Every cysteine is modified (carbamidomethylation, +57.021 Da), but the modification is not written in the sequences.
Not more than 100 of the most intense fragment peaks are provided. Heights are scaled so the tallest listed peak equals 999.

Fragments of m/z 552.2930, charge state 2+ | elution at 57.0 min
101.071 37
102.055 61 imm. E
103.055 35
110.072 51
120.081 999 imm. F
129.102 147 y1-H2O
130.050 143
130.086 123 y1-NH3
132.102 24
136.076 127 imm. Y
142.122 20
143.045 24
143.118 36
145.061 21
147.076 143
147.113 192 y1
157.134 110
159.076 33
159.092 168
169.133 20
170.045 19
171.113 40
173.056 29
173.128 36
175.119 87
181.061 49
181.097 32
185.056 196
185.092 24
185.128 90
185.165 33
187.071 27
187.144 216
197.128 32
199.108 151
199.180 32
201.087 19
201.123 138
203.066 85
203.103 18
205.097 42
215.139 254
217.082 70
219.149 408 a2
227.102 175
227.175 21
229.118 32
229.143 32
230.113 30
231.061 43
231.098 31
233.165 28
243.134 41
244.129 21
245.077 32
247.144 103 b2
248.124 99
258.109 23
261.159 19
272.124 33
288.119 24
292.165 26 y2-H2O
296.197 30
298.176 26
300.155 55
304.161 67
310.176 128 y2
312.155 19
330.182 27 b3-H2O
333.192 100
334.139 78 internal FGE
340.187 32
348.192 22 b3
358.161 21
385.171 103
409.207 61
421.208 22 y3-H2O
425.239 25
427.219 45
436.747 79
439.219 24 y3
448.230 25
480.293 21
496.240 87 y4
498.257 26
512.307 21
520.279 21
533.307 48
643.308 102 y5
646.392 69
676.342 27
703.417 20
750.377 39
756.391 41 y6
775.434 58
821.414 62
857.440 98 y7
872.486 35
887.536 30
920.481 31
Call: FVTLFGEYK
Match confidence: 99%
Modified residues: none
Elemental formula: C55H78N10O14
Error: +1.4 ppm
Share of listed intensity explained: 39%
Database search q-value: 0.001
Species: Synechococcus sp.

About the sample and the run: Source species: Synechococcus elongatus PCC 7942 = FACHB-805. Sample conditions: strain: PCC 7942; material: isolated thylakoid membranes; genotype: wild type; medium: BG11; treatment: growth light (40 µmol photons m-2 s-1); time: 14 days. The proteins were cleaved with trypsin. The instrument in this experiment was Q Exactive.